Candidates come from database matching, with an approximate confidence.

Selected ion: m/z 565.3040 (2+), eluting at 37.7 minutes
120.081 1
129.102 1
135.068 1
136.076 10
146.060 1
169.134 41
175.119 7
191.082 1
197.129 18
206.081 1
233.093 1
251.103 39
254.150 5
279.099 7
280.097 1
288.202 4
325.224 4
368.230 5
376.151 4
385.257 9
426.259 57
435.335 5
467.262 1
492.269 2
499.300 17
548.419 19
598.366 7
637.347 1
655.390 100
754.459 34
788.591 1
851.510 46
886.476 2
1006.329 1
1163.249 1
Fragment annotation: y1 +R 175.119, y2 +L 288.202, y3 +P 385.257, y4 +N 499.300, y5 +V 598.366, y6 +G 655.390, y7 +V 754.459, y8 +P 851.510, y8^2 426.259, b2 +DY 279.099, b3 +P 376.151, y3-NH3 368.230, a2 251.103, internal PV-CO 169.134, internal PV 197.129, internal PVG 254.150, internal PVGVN 467.262, imm. Y 136.076
Best match: DYPVGVNPLR
Confidence: almost certain
Runners-up: nothing close
Modified residues: none | Explained intensity: 90% | Protein's organism: Homo sapiens | Measured neutral mass: 1128.593 Da | Stretches of unproven order: D1-Y2

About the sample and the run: Origin (species): Homo sapiens. Ions fragmented via HCD.